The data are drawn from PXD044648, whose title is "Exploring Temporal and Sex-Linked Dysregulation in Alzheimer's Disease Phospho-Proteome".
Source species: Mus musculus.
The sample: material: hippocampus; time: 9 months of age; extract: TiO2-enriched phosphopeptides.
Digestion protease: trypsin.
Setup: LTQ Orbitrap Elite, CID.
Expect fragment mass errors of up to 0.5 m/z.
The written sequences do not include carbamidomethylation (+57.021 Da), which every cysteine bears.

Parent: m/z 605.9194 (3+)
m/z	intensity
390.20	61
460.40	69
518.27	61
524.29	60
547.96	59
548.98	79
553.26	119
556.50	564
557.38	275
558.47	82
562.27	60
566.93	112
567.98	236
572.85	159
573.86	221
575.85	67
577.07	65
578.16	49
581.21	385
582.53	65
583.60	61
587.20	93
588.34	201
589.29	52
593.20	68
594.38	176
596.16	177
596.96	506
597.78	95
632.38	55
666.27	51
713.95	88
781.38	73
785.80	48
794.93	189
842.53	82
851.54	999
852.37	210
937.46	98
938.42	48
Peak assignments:
y4+	390.20
y5+	553.26
y6+	666.27
y7+	781.38
y9++	594.38
y14++	851.54
b8++	518.27
b9++	575.85
b10++	632.38
b11++	713.95
b9-H2O++	566.93
Suggested sequence: IQNTGDYY[+79.9663]DLYGGEK - 45% / IQNTGDY[+79.9663]YDLYGGEK - 35% / IQNT[+79.9663]GDYYDLYGGEK - 10%
Source protein: Tyrosine-protein phosphatase non-receptor type 11 (Ptpn11, P35235) | Protein positions: 56-70 | Precursor neutral mass: 1814.736 Da